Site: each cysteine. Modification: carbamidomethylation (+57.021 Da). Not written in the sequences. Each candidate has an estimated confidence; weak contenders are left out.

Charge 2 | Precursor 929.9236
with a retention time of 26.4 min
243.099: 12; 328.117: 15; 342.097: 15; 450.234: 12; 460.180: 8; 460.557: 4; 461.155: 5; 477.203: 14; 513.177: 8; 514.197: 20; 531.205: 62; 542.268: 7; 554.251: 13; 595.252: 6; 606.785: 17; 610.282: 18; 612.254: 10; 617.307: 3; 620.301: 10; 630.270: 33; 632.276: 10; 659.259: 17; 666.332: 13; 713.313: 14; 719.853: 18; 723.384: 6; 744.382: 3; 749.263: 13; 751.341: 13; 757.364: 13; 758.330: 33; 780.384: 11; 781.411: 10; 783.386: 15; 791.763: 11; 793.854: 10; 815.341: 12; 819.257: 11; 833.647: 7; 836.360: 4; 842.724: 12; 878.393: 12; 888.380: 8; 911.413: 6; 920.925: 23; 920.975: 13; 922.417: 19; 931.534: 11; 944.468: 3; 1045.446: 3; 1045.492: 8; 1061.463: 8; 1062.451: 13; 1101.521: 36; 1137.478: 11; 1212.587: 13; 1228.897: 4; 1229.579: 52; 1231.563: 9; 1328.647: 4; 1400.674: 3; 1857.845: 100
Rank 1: DTEGGAVQGTYGLNYGEK (fairly high, 90%)
Modified residues: none; Calculated monoisotopic mass: 1857.8381 Da; Mass error: -2.9 ppm; Cleavages seen: 7 of 17; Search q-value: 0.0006; Observed mass: 1857.833 Da; Order taken from the database: D1-E3, G4-A6, T10-Y11, G12-L13, N14-K18
Marked peaks: 328.117 [b3-H2O], 531.205 [b6], 606.785 [y11-NH3^2+], 610.282 [y5], 612.254 [b7-H2O], 630.270 [b7], 719.853 [y14-H2O^2+], 757.364 [y15^2+], 758.330 [b8], 780.384 [y7], 815.341 [b9], 920.925 [prec-H2O^2+], 1061.463 [b11-H2O], 1101.521 [y10], 1229.579 [y11], 1231.563 [b13-H2O], 1328.647 [y12]

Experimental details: The origin of the sample is Caulobacter vibrioides NA1000. Protease: trypsin. The peptides were measured on timsTOF Pro.